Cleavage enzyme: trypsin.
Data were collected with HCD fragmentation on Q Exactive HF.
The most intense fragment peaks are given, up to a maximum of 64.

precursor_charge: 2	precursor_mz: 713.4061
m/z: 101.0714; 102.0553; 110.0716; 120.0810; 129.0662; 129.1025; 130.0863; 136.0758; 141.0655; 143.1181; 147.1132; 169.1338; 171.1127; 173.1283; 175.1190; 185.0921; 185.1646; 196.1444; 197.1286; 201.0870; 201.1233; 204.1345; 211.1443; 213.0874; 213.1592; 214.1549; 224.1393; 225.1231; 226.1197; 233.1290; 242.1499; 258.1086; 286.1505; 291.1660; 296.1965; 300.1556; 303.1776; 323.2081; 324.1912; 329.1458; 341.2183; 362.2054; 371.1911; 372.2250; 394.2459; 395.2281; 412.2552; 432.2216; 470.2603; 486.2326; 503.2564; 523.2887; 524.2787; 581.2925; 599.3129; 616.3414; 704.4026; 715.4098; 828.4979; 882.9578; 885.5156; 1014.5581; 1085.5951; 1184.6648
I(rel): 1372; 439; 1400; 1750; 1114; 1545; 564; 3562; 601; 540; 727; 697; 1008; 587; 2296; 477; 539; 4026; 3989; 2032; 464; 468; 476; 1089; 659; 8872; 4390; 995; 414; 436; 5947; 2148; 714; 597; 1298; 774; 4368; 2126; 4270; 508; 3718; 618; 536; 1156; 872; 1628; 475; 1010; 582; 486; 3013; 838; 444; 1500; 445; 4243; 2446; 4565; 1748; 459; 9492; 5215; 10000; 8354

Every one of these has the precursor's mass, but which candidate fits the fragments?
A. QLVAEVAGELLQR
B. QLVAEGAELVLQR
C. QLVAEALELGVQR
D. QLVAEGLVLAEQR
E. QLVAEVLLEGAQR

D

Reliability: 99%
Peak assignments:
a1	101.0714
imm(E)	102.0553
internal-VA-CO	143.1181
internal-VA	171.1127
y1	175.1190
internal-LV-CO	185.1646
internal-AE	201.0870
internal-LV	213.1592
a2	214.1549
b2-H2O	224.1393
b2-NH3	225.1231
b2	242.1499
internal-EQ	258.1086
y2-NH3	286.1505
internal-VAE	300.1556
y2	303.1776
b3-H2O	323.2081
b3-NH3	324.1912
internal-AEQ	329.1458
b3	341.2183
internal-AEGL	371.1911
b4-H2O	394.2459
b4-NH3	395.2281
b4	412.2552
y3	432.2216
y4-NH3	486.2326
y4	503.2564
b5-H2O	523.2887
b6-NH3	581.2925
y5-NH3	599.3129
y5	616.3414
prec-H2O^2	704.4026
y6	715.4098
y7	828.4979
y8	885.5156
y9	1014.5581
y10	1085.5951
y11	1184.6648